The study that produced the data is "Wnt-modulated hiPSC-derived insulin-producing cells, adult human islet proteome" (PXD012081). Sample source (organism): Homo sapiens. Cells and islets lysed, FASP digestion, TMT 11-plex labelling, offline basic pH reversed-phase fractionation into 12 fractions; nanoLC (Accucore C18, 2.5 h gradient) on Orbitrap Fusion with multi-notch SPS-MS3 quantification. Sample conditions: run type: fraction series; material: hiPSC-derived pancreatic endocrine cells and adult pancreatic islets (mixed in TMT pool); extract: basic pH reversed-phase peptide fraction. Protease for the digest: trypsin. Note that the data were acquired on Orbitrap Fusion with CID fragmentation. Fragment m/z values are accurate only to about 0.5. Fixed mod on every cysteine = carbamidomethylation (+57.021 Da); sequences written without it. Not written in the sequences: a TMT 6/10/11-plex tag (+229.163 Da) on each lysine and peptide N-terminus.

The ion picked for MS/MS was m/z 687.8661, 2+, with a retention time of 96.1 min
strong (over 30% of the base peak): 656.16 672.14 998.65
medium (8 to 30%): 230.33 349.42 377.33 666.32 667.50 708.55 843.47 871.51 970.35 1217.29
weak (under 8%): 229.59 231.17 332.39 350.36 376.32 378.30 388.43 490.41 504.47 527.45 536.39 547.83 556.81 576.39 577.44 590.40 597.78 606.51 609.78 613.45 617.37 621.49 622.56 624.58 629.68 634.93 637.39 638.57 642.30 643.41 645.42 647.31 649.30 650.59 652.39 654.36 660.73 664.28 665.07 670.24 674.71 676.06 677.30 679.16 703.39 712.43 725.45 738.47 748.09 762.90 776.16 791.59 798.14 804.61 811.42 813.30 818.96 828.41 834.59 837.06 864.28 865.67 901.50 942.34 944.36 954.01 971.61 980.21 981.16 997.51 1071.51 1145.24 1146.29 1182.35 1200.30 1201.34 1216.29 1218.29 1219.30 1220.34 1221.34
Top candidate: FPYAYVTER, secure
PTMs: only the fixed ones | Molecular formula: C63[13C]4H96N13[15N]O17 | Precursor error: -0.4 ppm | Intensity explained: 34% | Bond coverage: 7 of 8 | Residues the ladder does not order: E8-R9
Peak labels:
a1	349.42
b1	377.33
b1 isotope	378.30
b3	637.39
y5-H2O	649.30
prec-H2O^2	679.16
b4	708.55
y6	738.47
a5	843.47
b5	871.51
y7	901.50
b6	970.35
y8	998.65
b7	1071.51